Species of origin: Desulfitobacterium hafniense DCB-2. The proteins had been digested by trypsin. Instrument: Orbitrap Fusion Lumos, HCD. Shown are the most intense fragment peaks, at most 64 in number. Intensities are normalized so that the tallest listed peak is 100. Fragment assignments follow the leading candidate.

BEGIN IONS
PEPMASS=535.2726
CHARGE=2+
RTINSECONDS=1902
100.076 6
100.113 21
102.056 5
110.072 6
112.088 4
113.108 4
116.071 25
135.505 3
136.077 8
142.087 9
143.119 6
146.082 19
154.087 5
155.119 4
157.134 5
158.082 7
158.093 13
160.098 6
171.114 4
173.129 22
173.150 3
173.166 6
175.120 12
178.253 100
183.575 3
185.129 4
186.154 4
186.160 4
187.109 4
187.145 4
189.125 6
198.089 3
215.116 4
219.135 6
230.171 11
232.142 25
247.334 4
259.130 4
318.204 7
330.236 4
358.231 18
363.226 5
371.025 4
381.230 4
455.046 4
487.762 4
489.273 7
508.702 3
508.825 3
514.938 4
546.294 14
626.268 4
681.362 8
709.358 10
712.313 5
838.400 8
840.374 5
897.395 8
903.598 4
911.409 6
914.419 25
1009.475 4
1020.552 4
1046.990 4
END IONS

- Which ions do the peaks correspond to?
  imm. E at 102.06, imm. R-NH3 at 112.09, imm. Y at 136.08, y1-NH3 at 158.09, y1 at 175.12, y2-NH3 at 215.12, whole tag at 230.17, y2 at 232.14, a1 at 330.24, b1 at 358.23, b2 at 489.27, b3 at 546.29, a4 at 681.36, b4 at 709.36, y6 at 712.31, b5 at 838.40

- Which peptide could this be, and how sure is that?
  [TMT6plex]-QMGYEGR
P(correct): 0.99

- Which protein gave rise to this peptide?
  Citryl-CoA lyase (Dhaf_3086, B8G048), residues 213 to 219.

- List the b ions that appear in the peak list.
  b1, b2, b3, b4 and b5.

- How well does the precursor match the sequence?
  The calculated m/z equals 535.2685; accordingly, the error equals +7.6 ppm.

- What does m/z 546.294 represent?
  m/z 546.294 is assigned as b3, that is, the first 3 residues (QMG), charge 1+.